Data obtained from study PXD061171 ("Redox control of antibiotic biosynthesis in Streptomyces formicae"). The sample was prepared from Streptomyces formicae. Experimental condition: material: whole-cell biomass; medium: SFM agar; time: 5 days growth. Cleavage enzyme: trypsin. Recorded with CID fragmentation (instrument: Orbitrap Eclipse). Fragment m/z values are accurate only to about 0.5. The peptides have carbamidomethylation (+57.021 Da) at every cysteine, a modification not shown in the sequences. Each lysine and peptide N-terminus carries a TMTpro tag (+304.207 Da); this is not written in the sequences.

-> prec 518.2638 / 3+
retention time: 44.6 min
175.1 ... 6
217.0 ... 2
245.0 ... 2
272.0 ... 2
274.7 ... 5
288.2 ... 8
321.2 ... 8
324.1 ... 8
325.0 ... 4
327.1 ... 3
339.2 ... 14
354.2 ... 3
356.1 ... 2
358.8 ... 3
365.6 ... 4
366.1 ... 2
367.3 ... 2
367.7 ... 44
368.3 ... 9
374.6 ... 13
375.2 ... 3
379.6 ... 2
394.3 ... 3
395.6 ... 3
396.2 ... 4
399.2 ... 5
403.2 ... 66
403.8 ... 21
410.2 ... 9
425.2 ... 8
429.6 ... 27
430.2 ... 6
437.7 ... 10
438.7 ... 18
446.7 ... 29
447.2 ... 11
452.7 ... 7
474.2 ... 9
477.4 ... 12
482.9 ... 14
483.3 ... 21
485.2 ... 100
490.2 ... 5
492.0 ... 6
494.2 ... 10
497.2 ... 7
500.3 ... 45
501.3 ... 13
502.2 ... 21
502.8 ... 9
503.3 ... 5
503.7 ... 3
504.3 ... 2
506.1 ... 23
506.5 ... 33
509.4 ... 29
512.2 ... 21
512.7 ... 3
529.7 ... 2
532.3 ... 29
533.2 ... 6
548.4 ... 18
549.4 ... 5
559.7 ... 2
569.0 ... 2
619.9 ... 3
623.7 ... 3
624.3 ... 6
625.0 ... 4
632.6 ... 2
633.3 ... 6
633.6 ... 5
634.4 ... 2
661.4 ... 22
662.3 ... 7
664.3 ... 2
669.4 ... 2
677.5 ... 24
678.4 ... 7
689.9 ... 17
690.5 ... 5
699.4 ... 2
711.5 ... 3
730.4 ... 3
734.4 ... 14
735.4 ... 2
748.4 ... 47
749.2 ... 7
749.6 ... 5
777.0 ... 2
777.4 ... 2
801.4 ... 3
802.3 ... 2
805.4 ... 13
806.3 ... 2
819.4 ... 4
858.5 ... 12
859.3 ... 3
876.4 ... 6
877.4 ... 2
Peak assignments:
175.1: y1
288.2: y2
367.7: b5²⁺
374.6: y6²⁺
403.2: b6²⁺
410.2: y7²⁺
437.7: b7-H2O²⁺
438.7: y8²⁺
446.7: b7²⁺
477.4: b2
512.2: parent-H2O³⁺
532.3: y4
533.2: y4 13C
548.4: b3
549.4: b3 13C
661.4: y5
662.3: y5 13C
677.5: b4
678.4: b4 13C
689.9: b11²⁺
734.4: b5
735.4: b5 13C
748.4: y6
749.2: y6 13C
805.4: b6
806.3: b6 13C
819.4: y7
858.5: y8-H2O
859.3: y8-H2O 13C
876.4: y8
877.4: y8 13C
Top candidate: TAAEGASEDELR 99%
Modified residues: only the fixed ones
Molecular formula: C57[13C]7H106N16[15N]2O26
Calculated monoisotopic mass: 1551.7701 Da
Mass error: -0.4 ppm
Matched intensity: 45%
Backbone bonds with an ion: 9 of 11
Measured neutral mass: 1551.770 Da